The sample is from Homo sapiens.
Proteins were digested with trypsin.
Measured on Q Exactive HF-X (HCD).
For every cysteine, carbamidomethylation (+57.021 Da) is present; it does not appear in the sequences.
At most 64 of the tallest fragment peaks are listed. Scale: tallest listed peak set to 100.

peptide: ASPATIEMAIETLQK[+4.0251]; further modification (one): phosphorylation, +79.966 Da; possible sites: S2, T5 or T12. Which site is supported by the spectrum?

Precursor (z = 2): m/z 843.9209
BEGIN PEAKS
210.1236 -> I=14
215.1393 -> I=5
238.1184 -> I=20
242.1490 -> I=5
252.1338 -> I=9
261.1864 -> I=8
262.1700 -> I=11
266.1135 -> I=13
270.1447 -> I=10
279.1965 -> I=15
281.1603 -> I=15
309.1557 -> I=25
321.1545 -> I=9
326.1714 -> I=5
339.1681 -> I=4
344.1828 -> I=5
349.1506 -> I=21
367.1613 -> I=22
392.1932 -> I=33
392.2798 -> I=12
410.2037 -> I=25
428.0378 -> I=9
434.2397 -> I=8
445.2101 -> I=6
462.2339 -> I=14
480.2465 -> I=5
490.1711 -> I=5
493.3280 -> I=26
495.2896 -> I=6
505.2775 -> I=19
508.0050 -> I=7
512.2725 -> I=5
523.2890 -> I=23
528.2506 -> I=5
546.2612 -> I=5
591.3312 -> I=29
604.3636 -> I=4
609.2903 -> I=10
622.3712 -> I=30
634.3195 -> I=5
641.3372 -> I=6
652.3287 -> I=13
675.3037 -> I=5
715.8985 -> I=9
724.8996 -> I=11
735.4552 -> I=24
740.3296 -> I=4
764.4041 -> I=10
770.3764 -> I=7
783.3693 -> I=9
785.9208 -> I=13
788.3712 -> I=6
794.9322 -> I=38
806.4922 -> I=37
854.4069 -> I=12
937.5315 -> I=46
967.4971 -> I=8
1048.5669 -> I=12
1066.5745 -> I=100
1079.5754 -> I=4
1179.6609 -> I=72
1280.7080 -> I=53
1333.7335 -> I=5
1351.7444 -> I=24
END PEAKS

y13(2+) at 724.8996, y11 at 1280.7080 and y12 at 1351.7444 will fit S2 but will not fit T5. For y9 at 1066.5745, y10 at 1179.6609 and y11 at 1280.7080, S2 gives a match and placement on T12 gives none. The peptide is AS[+79.9663]PATIEMAIETLQK[+4.0251], with the modification on S2.

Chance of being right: 99%
Assigned peaks: 215.1393 int. TI, 238.1184 b3-H3PO4, 242.1490 int. LQ, 252.1338 int. PAT-H2O, 261.1864 y2-H2O, 262.1700 y2-NH3, 270.1447 int. PAT, 279.1965 y2, 309.1557 b4-H3PO4, 326.1714 int. TIE-H2O, 344.1828 int. TIE, 392.2798 y3, 410.2037 b5-H3PO4, 445.2101 int. IEMA, 490.1711 b5-H2O, 493.3280 y4, 512.2725 int. PATIE, 523.2890 b6-H3PO4, 604.3636 y5-H2O, 622.3712 y5, 652.3287 b7-H3PO4, 715.8985 y13-H2O(2+), 724.8996 y13(2+), 735.4552 y6, 783.3693 b8-H3PO4, 794.9322 prec-H3PO4(2+), 806.4922 y7, 854.4069 b9-H3PO4, 937.5315 y8, 967.4971 b10-H3PO4, 1048.5669 y9-H2O, 1066.5745 y9, 1179.6609 y10, 1280.7080 y11, 1333.7335 y12-H2O, 1351.7444 y12